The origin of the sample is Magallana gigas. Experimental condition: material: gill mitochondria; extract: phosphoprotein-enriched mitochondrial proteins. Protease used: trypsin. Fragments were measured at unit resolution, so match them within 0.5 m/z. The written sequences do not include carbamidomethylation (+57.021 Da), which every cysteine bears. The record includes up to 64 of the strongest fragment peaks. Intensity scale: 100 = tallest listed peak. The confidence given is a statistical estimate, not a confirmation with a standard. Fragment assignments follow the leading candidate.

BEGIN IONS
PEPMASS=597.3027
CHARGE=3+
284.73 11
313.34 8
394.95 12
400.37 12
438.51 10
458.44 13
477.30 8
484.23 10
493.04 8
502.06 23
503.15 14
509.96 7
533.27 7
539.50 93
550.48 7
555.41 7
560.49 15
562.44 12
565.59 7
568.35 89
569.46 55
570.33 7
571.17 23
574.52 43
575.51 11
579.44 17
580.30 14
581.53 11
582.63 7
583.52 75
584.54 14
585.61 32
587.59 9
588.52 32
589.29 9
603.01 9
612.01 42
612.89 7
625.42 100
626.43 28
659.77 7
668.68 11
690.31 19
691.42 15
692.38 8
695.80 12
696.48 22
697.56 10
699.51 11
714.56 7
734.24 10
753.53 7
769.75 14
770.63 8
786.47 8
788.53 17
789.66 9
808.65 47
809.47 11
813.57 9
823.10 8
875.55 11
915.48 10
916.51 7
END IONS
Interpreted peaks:
mz,ion
400.37,y(4)
568.35,y(6)
625.42,y(7)
788.53,y(8)
394.95,y(8)^2
875.55,y(9)
438.51,y(9)^2
786.47,b(6)
915.48,b(7)
458.44,b(7)^2
502.06,b(8)^2
583.52,b(9)^2
612.01,b(10)^2
695.80,b(12)^2
574.52,b(9)-H2O^2
626.43,y(7)+i
789.66,y(8)+i
916.51,b(7)+i
Top hit: MQHLYLESYGPAPGVK, very high
PTMs: none; Calculated monoisotopic mass: 1788.8869 Da; Share of listed intensity explained: 43%; Cleavages seen: 6 of 15; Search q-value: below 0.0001